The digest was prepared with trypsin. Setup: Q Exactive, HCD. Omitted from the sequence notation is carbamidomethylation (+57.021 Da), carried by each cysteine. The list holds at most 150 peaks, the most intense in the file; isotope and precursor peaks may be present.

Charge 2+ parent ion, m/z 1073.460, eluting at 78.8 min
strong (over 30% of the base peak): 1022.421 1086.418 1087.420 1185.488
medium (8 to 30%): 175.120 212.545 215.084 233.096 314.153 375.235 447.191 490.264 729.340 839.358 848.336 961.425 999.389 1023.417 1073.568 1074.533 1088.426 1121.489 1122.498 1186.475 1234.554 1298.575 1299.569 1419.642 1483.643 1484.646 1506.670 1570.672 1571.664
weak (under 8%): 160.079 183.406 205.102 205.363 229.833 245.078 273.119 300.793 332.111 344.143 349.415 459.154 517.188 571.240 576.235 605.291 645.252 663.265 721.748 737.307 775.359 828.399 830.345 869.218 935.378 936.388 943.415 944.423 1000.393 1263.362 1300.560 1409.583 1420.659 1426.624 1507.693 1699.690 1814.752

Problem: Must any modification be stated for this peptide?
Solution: Yes, the peptide has oxidation on M14.

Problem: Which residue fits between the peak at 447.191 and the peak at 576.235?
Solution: Difference 129.044, in line with glutamate (E) (residue mass 129.043).

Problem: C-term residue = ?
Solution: Arginine (R)

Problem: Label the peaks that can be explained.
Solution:
175.120	y1
205.102	a2
215.084	b2-18
233.096	b2
245.078	internal DE
273.119	internal SGQ
314.153	b3-18
332.111	internal DES
344.143	internal VDE
375.235	y3
447.191	b4
490.264	y4
576.235	b5
605.291	y5
645.252	b6-18
663.265	b6
775.359	y7-64
830.345	b8-18
839.358	y7
848.336	b8
943.415	b9-18
944.423	b9-18 isotope
961.425	b9
999.389	y8
1000.393	y8 isotope
1022.421	y9-64
1023.417	y9-64 isotope
1086.418	y9
1087.420	y9 isotope
1088.426	y9 2nd isotope
1121.489	y10-64
1122.498	y10-64 isotope
1185.488	y10
1298.575	y11
1299.569	y11 isotope
1409.583	y12-17
1426.624	y12
1483.643	y13
1484.646	y13 isotope
1570.672	y14
1571.664	y14 isotope
1814.752	y16

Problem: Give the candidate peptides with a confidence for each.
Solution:
1) MTVDESGQLVSCSM[Oxidation]DDTVR	confident, 99%

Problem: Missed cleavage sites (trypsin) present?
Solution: Missed sites: 0.

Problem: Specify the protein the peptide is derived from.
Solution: WD repeat-containing protein 1 (Wdr1, Q5RKI0), residues 371 to 389.